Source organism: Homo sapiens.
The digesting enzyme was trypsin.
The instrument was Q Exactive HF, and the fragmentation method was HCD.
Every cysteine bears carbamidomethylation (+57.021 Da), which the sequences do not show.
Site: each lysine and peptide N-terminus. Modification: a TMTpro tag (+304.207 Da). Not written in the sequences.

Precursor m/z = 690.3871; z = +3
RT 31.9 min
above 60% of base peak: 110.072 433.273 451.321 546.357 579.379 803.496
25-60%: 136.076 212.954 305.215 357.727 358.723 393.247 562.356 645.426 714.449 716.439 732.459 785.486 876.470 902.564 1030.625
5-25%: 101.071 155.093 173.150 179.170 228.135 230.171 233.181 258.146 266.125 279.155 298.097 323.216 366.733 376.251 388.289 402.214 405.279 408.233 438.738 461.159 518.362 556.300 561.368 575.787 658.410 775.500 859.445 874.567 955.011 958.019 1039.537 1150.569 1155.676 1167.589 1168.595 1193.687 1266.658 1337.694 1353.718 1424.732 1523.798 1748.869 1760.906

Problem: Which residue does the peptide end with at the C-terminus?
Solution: Lysine (K).

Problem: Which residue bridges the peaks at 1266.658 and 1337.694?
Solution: The distance between the peaks is 71.036, which fits the residue mass of alanine (A), 71.037.

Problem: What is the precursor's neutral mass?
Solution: The m/z less the proton mass (1.00728), all multiplied by 3, is 2068.139 Da.

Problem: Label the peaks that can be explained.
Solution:
| m/z | ion |
|---|---|
| 451.321 | y1+ |
| 579.379 | y2+ |
| 716.439 | y3+ |
| 358.723 | y3++ |
| 876.470 | y4+ |
| 438.738 | y4++ |
| 1039.537 | y5+ |
| 1167.589 | y6+ |
| 1266.658 | y7+ |
| 1337.694 | y8+ |
| 1424.732 | y9+ |
| 1523.798 | y10+ |
| 433.273 | b1+ |
| 546.357 | b2+ |
| 645.426 | b3+ |
| 732.459 | b4+ |
| 803.496 | b5+ |
| 902.564 | b6+ |
| 1030.625 | b7+ |
| 1193.687 | b8+ |
| 1353.718 | b9+ |
| 561.368 | y2-H2O+ |
| 562.356 | y2-NH3+ |
| 859.445 | y4-NH3+ |
| 1150.569 | y6-NH3+ |
| 575.787 | y6-NH3++ |
| 714.449 | b4-H2O+ |
| 785.486 | b5-H2O+ |
| 405.279 | a1+ |
| 518.362 | a2+ |
| 775.500 | a5+ |
| 874.567 | a6+ |
| 228.135 | int(VQ) |
| 258.146 | int(VSA) |
| 266.125 | int(HQ) |
| 298.097 | int(CH) |
| 461.159 | int(YCH) |
| 101.071 | imm. Q |
| 110.072 | imm. H |
| 136.076 | imm. Y |
| 305.215 | tag ion |
| 1168.595 | y6+ isotope |

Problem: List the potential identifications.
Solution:
1. QIVSAVQYCHQK (confident, 99%)